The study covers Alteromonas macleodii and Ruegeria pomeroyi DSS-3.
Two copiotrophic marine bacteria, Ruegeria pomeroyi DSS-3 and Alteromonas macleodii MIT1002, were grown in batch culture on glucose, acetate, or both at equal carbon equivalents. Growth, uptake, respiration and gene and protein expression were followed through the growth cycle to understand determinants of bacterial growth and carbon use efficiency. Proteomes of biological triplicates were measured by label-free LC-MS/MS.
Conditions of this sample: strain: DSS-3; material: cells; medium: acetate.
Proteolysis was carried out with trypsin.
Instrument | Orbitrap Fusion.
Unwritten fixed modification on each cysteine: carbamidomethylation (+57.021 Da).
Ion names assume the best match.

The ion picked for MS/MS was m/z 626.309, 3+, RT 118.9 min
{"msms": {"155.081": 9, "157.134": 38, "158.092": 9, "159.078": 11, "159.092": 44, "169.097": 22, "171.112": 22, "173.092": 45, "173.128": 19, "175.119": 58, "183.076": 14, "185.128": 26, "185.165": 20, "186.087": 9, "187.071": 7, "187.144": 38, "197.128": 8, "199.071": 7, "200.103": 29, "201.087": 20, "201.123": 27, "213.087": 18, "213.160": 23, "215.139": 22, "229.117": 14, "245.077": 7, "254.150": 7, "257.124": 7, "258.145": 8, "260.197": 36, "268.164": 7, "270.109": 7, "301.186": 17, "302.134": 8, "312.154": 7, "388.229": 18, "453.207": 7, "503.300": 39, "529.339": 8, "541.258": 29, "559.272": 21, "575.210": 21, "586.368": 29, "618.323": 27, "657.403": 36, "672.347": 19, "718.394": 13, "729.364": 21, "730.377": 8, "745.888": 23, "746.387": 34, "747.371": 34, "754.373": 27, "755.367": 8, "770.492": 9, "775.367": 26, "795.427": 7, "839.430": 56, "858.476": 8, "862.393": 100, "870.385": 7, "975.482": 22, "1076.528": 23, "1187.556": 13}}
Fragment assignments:
- 260.197: y(2) +LK
- 503.300: y(4) +GW
- 618.323: y(5) +D
- 747.371: y(6) +E
- 862.393: y(7) +D
- 975.482: y(8) +L
- 1076.528: y(9) +T
- 173.092: b(2) +TA
- 302.134: b(3) +E
- 559.272: b(6) +SLG
- 672.347: b(7) +I
- 729.364: y(6)-H2O
- 1187.556: y(10)-H2O
- 155.081: b(2)-H2O
- 541.258: b(6)-H2O
- 258.145: int SLG
- 159.092: imm. W
Top hit: TAESLGIETLDEDGWLK, probability 99%
Monoisotopic mass: 1875.9102 Da; Protein match: DNA ligase (ligA, Q5LST6); Neutral mass: 1875.905 Da; Order not shown by the fragments: T1-A2, S4-G6, G14-W15, L16-K17